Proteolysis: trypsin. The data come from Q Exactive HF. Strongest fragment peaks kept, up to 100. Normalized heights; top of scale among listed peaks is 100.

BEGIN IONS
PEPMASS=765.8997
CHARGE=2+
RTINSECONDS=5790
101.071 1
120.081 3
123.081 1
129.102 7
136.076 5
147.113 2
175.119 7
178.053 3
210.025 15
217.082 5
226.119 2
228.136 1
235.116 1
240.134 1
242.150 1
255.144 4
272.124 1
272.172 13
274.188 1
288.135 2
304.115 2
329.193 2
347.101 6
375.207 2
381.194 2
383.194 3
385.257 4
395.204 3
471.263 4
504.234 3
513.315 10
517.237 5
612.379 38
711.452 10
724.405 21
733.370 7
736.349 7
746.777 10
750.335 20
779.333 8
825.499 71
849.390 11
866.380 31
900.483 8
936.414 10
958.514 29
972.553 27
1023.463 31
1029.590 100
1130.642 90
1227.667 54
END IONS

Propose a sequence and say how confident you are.
1. TDSPTGFNVVQIPR: 99%

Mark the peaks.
{"Imm-Q": 101.07, "Imm-F": 120.08, "y1": 175.12, "b2": 217.08, "int(VQ)": 228.14, "int(QI)": 242.15, "y2-NH3": 255.14, "y2": 272.17, "b3": 304.12, "y3": 385.26, "y4": 513.32, "int(PTGFN)": 517.24, "y5": 612.38, "y6": 711.45, "y7": 825.50, "y8": 972.55, "y9": 1029.59, "y10": 1130.64, "y11": 1227.67}

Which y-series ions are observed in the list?
y1, y2, y3, y4, y5, y6, y7, y8, y9, y10 and y11.

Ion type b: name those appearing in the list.
b2 and b3.